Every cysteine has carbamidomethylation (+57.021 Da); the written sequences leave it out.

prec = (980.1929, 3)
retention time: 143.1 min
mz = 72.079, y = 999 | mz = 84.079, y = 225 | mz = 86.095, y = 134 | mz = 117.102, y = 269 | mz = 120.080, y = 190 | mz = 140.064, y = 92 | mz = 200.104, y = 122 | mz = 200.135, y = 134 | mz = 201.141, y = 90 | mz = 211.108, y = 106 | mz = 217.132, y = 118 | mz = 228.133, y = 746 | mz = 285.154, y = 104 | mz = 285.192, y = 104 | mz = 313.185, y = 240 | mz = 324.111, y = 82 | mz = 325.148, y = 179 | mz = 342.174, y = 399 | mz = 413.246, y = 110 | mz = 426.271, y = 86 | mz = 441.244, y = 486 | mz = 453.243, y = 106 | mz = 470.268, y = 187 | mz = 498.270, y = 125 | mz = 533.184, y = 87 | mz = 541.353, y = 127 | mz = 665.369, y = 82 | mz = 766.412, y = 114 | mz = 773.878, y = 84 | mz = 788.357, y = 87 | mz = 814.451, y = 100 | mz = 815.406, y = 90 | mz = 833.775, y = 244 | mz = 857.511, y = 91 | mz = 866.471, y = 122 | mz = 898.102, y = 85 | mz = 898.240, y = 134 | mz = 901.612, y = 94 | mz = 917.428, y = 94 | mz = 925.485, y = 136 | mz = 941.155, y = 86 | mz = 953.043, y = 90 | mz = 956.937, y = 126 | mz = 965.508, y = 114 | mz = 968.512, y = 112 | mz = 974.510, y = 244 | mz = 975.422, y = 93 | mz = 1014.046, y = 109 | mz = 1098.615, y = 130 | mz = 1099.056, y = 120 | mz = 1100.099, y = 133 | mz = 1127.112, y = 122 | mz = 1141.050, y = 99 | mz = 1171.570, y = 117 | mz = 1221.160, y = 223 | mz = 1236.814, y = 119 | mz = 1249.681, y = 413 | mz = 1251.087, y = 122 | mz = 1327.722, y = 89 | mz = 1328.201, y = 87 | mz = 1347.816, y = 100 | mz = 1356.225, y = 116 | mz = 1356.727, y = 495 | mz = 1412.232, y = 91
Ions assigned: imm V at 72.08 | imm K-NH3 at 84.08 | imm L/I at 86.10 | imm F at 120.08 | b2-NH3 at 211.11 | b2 at 228.13 | b3 at 285.15 | b4-NH3 at 325.15 | b4 at 342.17 | a5 at 413.25 | b5 at 441.24 | a6 at 470.27 | b6 at 498.27 | y5 at 665.37 | y6 at 766.41 | prec-NH3^3 at 974.51 | y17^2 at 1014.05 | y9 at 1171.57 | y21^2 at 1221.16 | y22^2 at 1249.68 | y24^2 at 1327.72 | y25^2 at 1356.23
Rank 1: VQGGVGPFGLLTLASEKLEEFTPVFFR (probable, 90%)
Theoretical neutral mass: 2937.5640 Da | Precursor error: -2.4 ppm | Share of listed intensity explained: 51% | Cleavages seen: 9 of 26 | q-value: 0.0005 | Neutral mass: 2937.557 Da | Residues the ladder does not order: V1-Q2, P7-L10, L11-L18, E19-F21, P23-R27

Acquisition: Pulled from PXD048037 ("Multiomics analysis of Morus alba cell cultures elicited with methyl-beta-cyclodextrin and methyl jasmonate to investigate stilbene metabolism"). Material from Morus alba was analysed. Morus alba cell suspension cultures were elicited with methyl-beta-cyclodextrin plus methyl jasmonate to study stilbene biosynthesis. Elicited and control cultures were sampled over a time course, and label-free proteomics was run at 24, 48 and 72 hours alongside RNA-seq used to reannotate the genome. Experimental condition: material: suspension culture cells; extract: total protein, phenol extraction, tryptic digest. Protease used: trypsin. Spectra were acquired by CID fragmentation; the instrument was 6550 iFunnel Q-TOF LC/MS.